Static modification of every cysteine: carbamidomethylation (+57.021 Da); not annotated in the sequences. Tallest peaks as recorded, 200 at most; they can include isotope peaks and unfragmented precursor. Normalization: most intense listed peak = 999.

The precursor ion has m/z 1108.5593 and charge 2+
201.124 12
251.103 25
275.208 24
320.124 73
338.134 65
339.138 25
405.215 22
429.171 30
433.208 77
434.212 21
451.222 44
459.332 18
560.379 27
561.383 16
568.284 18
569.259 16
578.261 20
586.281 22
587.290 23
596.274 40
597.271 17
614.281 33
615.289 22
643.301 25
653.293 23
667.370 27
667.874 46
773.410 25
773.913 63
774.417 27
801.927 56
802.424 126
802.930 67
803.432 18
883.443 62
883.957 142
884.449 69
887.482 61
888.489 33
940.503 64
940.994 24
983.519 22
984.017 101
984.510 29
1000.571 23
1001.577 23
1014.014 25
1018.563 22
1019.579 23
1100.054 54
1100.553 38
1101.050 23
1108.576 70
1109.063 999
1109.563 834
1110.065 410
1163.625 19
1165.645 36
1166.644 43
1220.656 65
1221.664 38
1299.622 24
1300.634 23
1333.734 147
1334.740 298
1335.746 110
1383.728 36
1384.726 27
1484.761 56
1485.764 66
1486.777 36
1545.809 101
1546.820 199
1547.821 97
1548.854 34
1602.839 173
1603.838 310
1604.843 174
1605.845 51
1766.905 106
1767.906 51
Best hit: SYSLYGPDPAFQ[Deamidated]SEITALKK
Estimated probability: 95%
Mods: deamidation on Q12 | Formula: C102H154N22O33 | Share of listed intensity explained: 29% | Species: Ferrimicrobium acidiphilum | Observed mass: 2215.104 Da | Residues whose order the peaks leave open: S1-Y2, P7-D8, P9-A10, Q12-I15, A17-L18
Assignments: 251.103 [b2]; 275.208 [y2]; 320.124 [b3-H2O]; 338.134 [b3]; 339.138 [b3 isotope]; 433.208 [b4-H2O]; 434.212 [b4-H2O isotope]; 451.222 [b4]; 459.332 [y4]; 560.379 [y5]; 561.383 [y5 isotope]; 596.274 [b5-H2O]; 614.281 [b5]; 615.289 [b5 isotope]; 653.293 [b6-H2O]; 667.370 [y12(2+)]; 773.410 [y14(2+)]; 801.927 [y15(2+)]; 883.443 [y16(2+)]; 983.519 [y18(2+)]; 1000.571 [y9-H2O]; 1001.577 [y9-H2O isotope]; 1018.563 [y9]; 1100.054 [p-NH3(2+)]; 1100.553 [p-NH3(2+) isotope]; 1101.050 [p-NH3(2+) 2nd isotope]; 1165.645 [y10]; 1166.644 [y10 isotope]; 1333.734 [y12]; 1545.809 [y14]; 1602.839 [y15]; 1603.838 [y15 isotope]; 1604.843 [y15 2nd isotope]; 1605.845 [y15 3rd isotope]

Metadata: The sample analysed here came from Ferrimicrobium acidiphilum DSM 19497. Experimental condition: strain: DSM 19497; material: cells. The enzyme used for digestion was trypsin. MS/MS on Orbitrap Fusion, fragmentation by HCD.